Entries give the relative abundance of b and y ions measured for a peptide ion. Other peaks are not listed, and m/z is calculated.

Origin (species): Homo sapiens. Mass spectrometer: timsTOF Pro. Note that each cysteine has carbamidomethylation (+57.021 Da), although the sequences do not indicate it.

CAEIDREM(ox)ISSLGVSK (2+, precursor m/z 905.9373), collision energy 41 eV
- m/z 234.145 i 0.843 assignment y2
- m/z 333.213 i 0.244 assignment y3
- m/z 390.235 i 1.000 assignment y4
- m/z 503.319 i 0.435 assignment y5
- m/z 589.229 i 0.217 assignment b5
- m/z 590.351 i 0.313 assignment y6
- m/z 745.330 i 0.330 assignment b6
- m/z 1134.492 i 0.226 assignment b9
- m/z 1421.640 i 0.087 assignment b12
- m/z 1577.730 i 0.252 assignment b14

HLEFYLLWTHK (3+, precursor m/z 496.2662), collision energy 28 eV
- m/z 380.193 i 0.438 assignment b3
- m/z 385.219 i 0.448 assignment y3
- m/z 527.261 i 1.000 assignment b4
- m/z 571.299 i 0.743 assignment y4
- m/z 684.383 i 0.419 assignment y5
- m/z 690.325 i 0.571 assignment b5
- m/z 797.467 i 0.371 assignment y6
- m/z 803.409 i 0.733 assignment b6

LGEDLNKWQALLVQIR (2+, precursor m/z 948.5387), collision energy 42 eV
- m/z 288.203 i 0.292 assignment y2
- m/z 415.182 i 0.893 assignment b4
- m/z 416.262 i 0.792 assignment y3
- m/z 515.330 i 0.744 assignment y4
- m/z 528.266 i 0.322 assignment b5
- m/z 628.414 i 0.690 assignment y5
- m/z 642.309 i 0.470 assignment b6
- m/z 741.498 i 0.226 assignment y6
- m/z 770.404 i 1.000 assignment b7
- m/z 812.535 i 0.762 assignment y7
- m/z 940.594 i 0.452 assignment y8
- m/z 956.484 i 0.393 assignment b8
- m/z 1084.542 i 0.274 assignment b9
- m/z 1126.673 i 0.911 assignment y9
- m/z 1155.579 i 0.149 assignment b10
- m/z 1254.768 i 0.173 assignment y10
- m/z 1268.663 i 0.071 assignment b11
- m/z 1368.811 i 0.345 assignment y11
- m/z 1381.747 i 0.155 assignment b12
- m/z 1480.816 i 0.125 assignment b13
- m/z 1596.922 i 0.155 assignment y13
- m/z 1608.874 i 0.256 assignment b14

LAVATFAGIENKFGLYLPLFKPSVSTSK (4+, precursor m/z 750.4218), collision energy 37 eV
- m/z 284.197 i 0.236 assignment b3
- m/z 417.240 i 0.428 assignment y8 2+
- m/z 422.225 i 0.330 assignment y4
- m/z 456.282 i 0.182 assignment b5
- m/z 490.774 i 0.241 assignment y9 2+
- m/z 521.293 i 0.217 assignment y5
- m/z 547.316 i 0.227 assignment y10 2+
- m/z 595.843 i 1.000 assignment y11 2+
- m/z 603.350 i 0.064 assignment b6
- m/z 608.340 i 0.163 assignment b12 2+
- m/z 652.385 i 0.281 assignment y12 2+
- m/z 705.378 i 0.537 assignment y7
- m/z 731.409 i 0.212 assignment b8
- m/z 818.969 i 0.335 assignment y15 2+
- m/z 833.473 i 0.261 assignment y8
- m/z 892.503 i 0.557 assignment y16 2+
- m/z 956.551 i 0.059 assignment y17 2+
- m/z 980.541 i 0.222 assignment y9
- m/z 1013.572 i 0.310 assignment y18 2+
- m/z 1078.094 i 0.207 assignment y19 2+
- m/z 1083.604 i 0.340 assignment b20 2+
- m/z 1093.625 i 0.246 assignment y10
- m/z 1134.635 i 0.394 assignment y20 2+
- m/z 1163.146 i 0.281 assignment y21 2+
- m/z 1190.678 i 0.251 assignment y11
- m/z 1198.665 i 0.172 assignment y22 2+
- m/z 1272.199 i 0.163 assignment y23 2+

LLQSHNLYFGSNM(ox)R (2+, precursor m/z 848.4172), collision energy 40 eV
- m/z 227.175 i 0.859 assignment b2
- m/z 322.154 i 0.479 assignment y2
- m/z 355.234 i 0.083 assignment b3
- m/z 436.197 i 0.364 assignment y3
- m/z 442.266 i 0.231 assignment b4
- m/z 523.229 i 0.562 assignment y4
- m/z 579.325 i 0.926 assignment b5
- m/z 580.251 i 1.000 assignment y5
- m/z 693.368 i 0.802 assignment b6
- m/z 727.319 i 0.645 assignment y6
- m/z 806.452 i 0.545 assignment b7
- m/z 890.383 i 0.859 assignment y7
- m/z 969.515 i 0.661 assignment b8
- m/z 1003.467 i 0.735 assignment y8
- m/z 1116.584 i 0.388 assignment b9
- m/z 1117.510 i 0.636 assignment y9
- m/z 1254.568 i 0.182 assignment y10
- m/z 1260.637 i 0.355 assignment b11
- m/z 1341.600 i 0.322 assignment y11
- m/z 1469.659 i 0.331 assignment y12

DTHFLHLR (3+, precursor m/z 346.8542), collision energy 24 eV
- m/z 288.203 i 0.500 assignment y2
- m/z 354.141 i 0.649 assignment b3
- m/z 411.740 i 0.564 assignment y6 2+
- m/z 425.262 i 0.691 assignment y3
- m/z 501.209 i 0.383 assignment b4
- m/z 538.346 i 1.000 assignment y4
- m/z 685.414 i 0.798 assignment y5
- m/z 822.473 i 0.617 assignment y6

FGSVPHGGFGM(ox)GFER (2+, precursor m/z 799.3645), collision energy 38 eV
- m/z 205.097 i 1.000 assignment b2
- m/z 292.129 i 0.827 assignment b3
- m/z 508.251 i 0.733 assignment y4
- m/z 625.309 i 0.760 assignment b6
- m/z 682.331 i 0.573 assignment b7
- m/z 712.308 i 0.293 assignment y6
- m/z 739.352 i 0.307 assignment b8
- m/z 859.377 i 0.453 assignment y7
- m/z 886.421 i 0.947 assignment b9
- m/z 916.398 i 0.707 assignment y8
- m/z 943.442 i 0.640 assignment b10
- m/z 973.420 i 0.387 assignment y9
- m/z 1110.479 i 0.573 assignment y10
- m/z 1207.531 i 0.827 assignment y11

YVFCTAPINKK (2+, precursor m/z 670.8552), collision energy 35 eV
- m/z 263.139 i 0.939 assignment b2
- m/z 389.251 i 0.483 assignment y3
- m/z 410.207 i 0.224 assignment b3
- m/z 502.335 i 0.681 assignment y4
- m/z 570.238 i 0.371 assignment b4
- m/z 599.388 i 0.681 assignment y5
- m/z 670.425 i 1.000 assignment y6
- m/z 671.286 i 0.362 assignment b5
- m/z 771.472 i 0.733 assignment y7
- m/z 839.376 i 0.457 assignment b7
- m/z 931.503 i 0.707 assignment y8
- m/z 1078.571 i 0.466 assignment y9

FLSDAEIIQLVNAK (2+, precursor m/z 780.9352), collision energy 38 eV
- m/z 261.160 i 0.419 assignment b2
- m/z 332.193 i 0.346 assignment y3
- m/z 348.192 i 0.352 assignment b3
- m/z 431.261 i 1.000 assignment y4
- m/z 463.219 i 0.184 assignment b4
- m/z 534.256 i 0.156 assignment b5
- m/z 544.345 i 0.425 assignment y5
- m/z 663.298 i 0.346 assignment b6
- m/z 672.404 i 0.413 assignment y6
- m/z 776.383 i 0.212 assignment b7
- m/z 785.488 i 0.458 assignment y7
- m/z 898.572 i 0.268 assignment y8
- m/z 1017.525 i 0.497 assignment b9
- m/z 1027.615 i 0.123 assignment y9
- m/z 1098.652 i 0.313 assignment y10
- m/z 1213.679 i 0.224 assignment y11
- m/z 1300.711 i 0.313 assignment y12

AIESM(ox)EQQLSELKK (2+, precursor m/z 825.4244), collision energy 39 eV
- m/z 275.208 i 0.335 assignment y2
- m/z 314.171 i 0.523 assignment b3
- m/z 388.292 i 0.718 assignment y3
- m/z 401.203 i 0.329 assignment b4
- m/z 517.334 i 0.530 assignment y4
- m/z 548.238 i 0.537 assignment b5
- m/z 604.366 i 1.000 assignment y5
- m/z 677.281 i 0.543 assignment b6
- m/z 717.451 i 0.409 assignment y6
- m/z 805.340 i 0.067 assignment b7
- m/z 845.509 i 0.497 assignment y7
- m/z 973.568 i 0.456 assignment y8
- m/z 1046.482 i 0.215 assignment b9
- m/z 1102.610 i 0.349 assignment y9
- m/z 1133.514 i 0.201 assignment b10
- m/z 1249.646 i 0.383 assignment y10
- m/z 1262.557 i 0.403 assignment b11
- m/z 1336.678 i 0.208 assignment y11
- m/z 1465.720 i 0.067 assignment y12
- m/z 1503.736 i 0.154 assignment b13

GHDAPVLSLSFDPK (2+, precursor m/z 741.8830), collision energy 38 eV
- m/z 195.088 i 0.616 assignment b2
- m/z 244.166 i 0.318 assignment y2
- m/z 310.115 i 0.976 assignment b3
- m/z 359.193 i 0.204 assignment y3
- m/z 381.152 i 1.000 assignment b4
- m/z 478.204 i 0.109 assignment b5
- m/z 506.261 i 0.417 assignment y4
- m/z 577.273 i 0.502 assignment b6
- m/z 593.293 i 0.332 assignment y5
- m/z 690.357 i 0.156 assignment b7
- m/z 706.377 i 0.346 assignment y6
- m/z 777.389 i 0.261 assignment b8
- m/z 793.409 i 0.237 assignment y7
- m/z 890.473 i 0.118 assignment b9
- m/z 906.493 i 0.114 assignment y8
- m/z 1005.562 i 0.118 assignment y9
- m/z 1102.614 i 0.114 assignment y10
- m/z 1124.573 i 0.128 assignment b11
- m/z 1173.651 i 0.256 assignment y11
- m/z 1239.600 i 0.265 assignment b12
- m/z 1288.678 i 0.114 assignment y12

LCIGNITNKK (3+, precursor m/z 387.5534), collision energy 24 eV
- m/z 274.122 i 0.772 assignment b2
- m/z 389.251 i 1.000 assignment y3
- m/z 444.228 i 0.901 assignment b4
- m/z 490.298 i 0.921 assignment y4
- m/z 558.270 i 0.257 assignment b5
- m/z 603.382 i 0.525 assignment y5
- m/z 671.354 i 0.099 assignment b6
- m/z 717.425 i 0.604 assignment y6
- m/z 774.447 i 0.287 assignment y7
- m/z 887.531 i 0.495 assignment y8

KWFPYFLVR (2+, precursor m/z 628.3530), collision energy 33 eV
- m/z 315.182 i 0.438 assignment b2
- m/z 387.271 i 0.667 assignment y3
- m/z 462.250 i 0.657 assignment b3
- m/z 534.340 i 0.295 assignment y4
- m/z 697.403 i 0.714 assignment y5
- m/z 794.456 i 1.000 assignment y6
- m/z 941.524 i 0.800 assignment y7
- m/z 1127.604 i 0.409 assignment y8

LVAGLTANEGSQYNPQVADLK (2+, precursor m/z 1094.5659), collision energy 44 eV
- m/z 260.197 i 0.763 assignment y2
- m/z 341.218 i 0.855 assignment b4
- m/z 375.224 i 0.660 assignment y3
- m/z 446.261 i 0.917 assignment y4
- m/z 454.302 i 0.299 assignment b5
- m/z 545.329 i 0.587 assignment y5
- m/z 555.350 i 0.804 assignment b6
- m/z 626.387 i 0.763 assignment b7
- m/z 740.430 i 0.165 assignment b8
- m/z 770.441 i 0.711 assignment y7
- m/z 869.473 i 0.124 assignment b9
- m/z 884.484 i 1.000 assignment y8
- m/z 926.494 i 0.464 assignment b10
- m/z 1013.526 i 0.887 assignment b11
- m/z 1047.547 i 0.227 assignment y9
- m/z 1141.585 i 0.103 assignment b12
- m/z 1175.605 i 0.897 assignment y10
- m/z 1262.638 i 0.371 assignment y11
- m/z 1304.648 i 0.227 assignment b13
- m/z 1319.659 i 0.206 assignment y12
- m/z 1418.691 i 0.268 assignment b14
- m/z 1448.702 i 0.330 assignment y13
- m/z 1515.744 i 0.485 assignment b15
- m/z 1562.745 i 0.278 assignment y14